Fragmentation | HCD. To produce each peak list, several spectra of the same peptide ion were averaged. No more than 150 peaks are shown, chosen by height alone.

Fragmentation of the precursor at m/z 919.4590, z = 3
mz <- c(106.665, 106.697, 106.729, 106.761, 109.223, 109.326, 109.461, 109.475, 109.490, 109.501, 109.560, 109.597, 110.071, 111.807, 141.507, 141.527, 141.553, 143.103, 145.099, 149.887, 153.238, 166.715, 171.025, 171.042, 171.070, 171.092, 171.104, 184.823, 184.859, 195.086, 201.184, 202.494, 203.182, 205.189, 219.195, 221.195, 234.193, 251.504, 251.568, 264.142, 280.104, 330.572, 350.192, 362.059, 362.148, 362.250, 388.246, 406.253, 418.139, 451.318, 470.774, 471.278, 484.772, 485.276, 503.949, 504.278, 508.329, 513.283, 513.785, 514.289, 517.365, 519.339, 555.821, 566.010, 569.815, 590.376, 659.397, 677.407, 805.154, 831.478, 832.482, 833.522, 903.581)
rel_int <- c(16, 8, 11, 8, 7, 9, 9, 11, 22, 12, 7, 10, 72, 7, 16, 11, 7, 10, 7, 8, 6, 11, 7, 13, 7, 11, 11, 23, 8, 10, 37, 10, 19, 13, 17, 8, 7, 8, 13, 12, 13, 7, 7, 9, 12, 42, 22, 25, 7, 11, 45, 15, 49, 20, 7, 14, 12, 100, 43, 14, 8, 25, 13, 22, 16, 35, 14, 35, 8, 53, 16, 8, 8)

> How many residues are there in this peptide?
21 residues.

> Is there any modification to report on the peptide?
Yes: an iTRAQ 8-plex tag on the N-terminus, carbamidomethylation on C19 and an iTRAQ 8-plex tag on K21.

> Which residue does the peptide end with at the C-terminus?
Lysine [K].

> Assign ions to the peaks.
451.318 (y1) | 508.329 (y2) | 406.253 (b1) | 519.339 (b2) | 590.376 (b3) | 677.407 (b4) | 831.478 (b6) | 484.772 (b7++) | 513.283 (b8++) | 659.397 (b4-H2O) | 504.278 (b8-H2O++) | 195.086 (GH internal) | 110.071 (imm. H) | 485.276 (b7++ isotope) | 513.785 (b8++ isotope) | 514.289 (b8++ 2nd isotope) | 832.482 (b6 isotope)

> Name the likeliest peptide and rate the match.
(itraq8)-TIASPGHGIMAMDESNATC(cam)GK(itraq8)
Confidence: firm
Alternatives: -

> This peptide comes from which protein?
Fructose-bisphosphate aldolase 1, chloroplastic (FBA1, Q9SJU4), residues 62 to 82.

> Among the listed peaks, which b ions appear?
b1, b2, b3, b4, b6, b7 and b8.

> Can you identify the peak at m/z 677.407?
The identity of the m/z 677.407 peak is b4: the first 4 residues (TIAS), charge 1+.

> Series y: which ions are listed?
y1 and y2.